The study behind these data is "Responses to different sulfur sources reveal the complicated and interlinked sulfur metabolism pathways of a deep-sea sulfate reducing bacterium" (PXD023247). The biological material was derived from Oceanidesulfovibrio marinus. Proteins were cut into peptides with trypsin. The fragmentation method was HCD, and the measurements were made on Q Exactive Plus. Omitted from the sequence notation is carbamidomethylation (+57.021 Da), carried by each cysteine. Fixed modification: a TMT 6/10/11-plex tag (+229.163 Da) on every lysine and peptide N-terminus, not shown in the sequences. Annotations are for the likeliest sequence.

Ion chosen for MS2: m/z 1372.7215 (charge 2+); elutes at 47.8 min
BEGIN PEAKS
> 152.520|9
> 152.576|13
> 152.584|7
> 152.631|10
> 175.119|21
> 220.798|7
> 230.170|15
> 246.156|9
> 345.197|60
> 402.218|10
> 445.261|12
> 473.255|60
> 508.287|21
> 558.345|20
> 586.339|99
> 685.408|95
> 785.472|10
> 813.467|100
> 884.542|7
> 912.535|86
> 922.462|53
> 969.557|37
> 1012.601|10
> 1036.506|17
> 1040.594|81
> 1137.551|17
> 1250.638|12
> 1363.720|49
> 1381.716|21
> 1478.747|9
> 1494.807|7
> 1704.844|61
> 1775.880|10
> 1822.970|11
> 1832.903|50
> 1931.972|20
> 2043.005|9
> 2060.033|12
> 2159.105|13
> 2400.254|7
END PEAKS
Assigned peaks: 175.119 [y1], 246.156 [y2], 508.287 [y4], 922.462 [y8], 1036.506 [y9], 1137.551 [y10], 1250.638 [y11], 1363.720 [y12], 1478.747 [y13], 1704.844 [y15], 1775.880 [y16], 1832.903 [y17], 1931.972 [y18], 2060.033 [y19], 2159.105 [y20], 345.197 [b1], 402.218 [b2], 473.255 [b3], 586.339 [b4], 685.408 [b5], 813.467 [b6], 912.535 [b7], 969.557 [b8], 1040.594 [b9], 1381.716 [b12], 1494.807 [b13], 1822.970 [b16], 2043.005 [y19-NH3], 445.261 [a3], 558.345 [a4], 785.472 [a6], 884.542 [a7], 1012.601 [a9], 230.170 [whole tag]
Top candidate: DGAIVQVGAPEDILTNPSTEYVAR (secure, 99%)
Formula: C117[13C]4H195N30[15N]O41
Calculated monoisotopic mass: 2743.4231 Da